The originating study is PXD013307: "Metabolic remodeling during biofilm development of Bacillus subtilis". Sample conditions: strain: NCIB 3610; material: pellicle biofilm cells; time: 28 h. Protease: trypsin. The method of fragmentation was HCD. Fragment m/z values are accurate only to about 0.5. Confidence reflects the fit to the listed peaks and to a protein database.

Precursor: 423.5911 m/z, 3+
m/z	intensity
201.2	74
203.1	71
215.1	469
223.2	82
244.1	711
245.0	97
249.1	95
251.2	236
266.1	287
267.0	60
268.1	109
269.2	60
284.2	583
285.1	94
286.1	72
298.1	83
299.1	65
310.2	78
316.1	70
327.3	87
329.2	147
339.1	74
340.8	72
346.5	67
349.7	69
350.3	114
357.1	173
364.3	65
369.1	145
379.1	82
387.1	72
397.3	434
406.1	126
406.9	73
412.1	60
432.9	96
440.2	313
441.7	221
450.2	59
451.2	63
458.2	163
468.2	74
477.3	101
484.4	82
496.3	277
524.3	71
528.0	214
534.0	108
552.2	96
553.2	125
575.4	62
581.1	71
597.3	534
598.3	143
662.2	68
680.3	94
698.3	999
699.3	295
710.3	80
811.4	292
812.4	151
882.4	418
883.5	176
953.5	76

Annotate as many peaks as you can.
215.1 is b2, 266.1 is y2-H2O, 284.2 is y2, 298.1 is b3-H2O, 316.1 is b3, 349.7 is y6++, 369.1 is b4-H2O, 379.1 is y3-H2O, 397.3 is y3, 406.1 is y7++, 440.2 is b5-H2O, 441.7 is y8++, 458.2 is b5, 477.3 is y9++, 484.4 is b10-H2O++, 496.3 is y4, 528.0 is y10++, 597.3 is y5, 598.3 is y5 M+1, 698.3 is y6, 699.3 is y6 M+1, 811.4 is y7, 812.4 is y7 M+1, 882.4 is y8, 883.5 is y8 M+1, 953.5 is y9

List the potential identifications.
1. TLTAAITTVLHK, 99%

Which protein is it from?
Elongation factor Tu (tuf, P33166), residues 27 to 38.

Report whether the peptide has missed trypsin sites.
Count: 0.

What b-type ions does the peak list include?
b2, b3 and b5.

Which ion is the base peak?
The ion observed at m/z 698.3 is y6. It represents the last 6 residues (TTVLHK), charge 1+.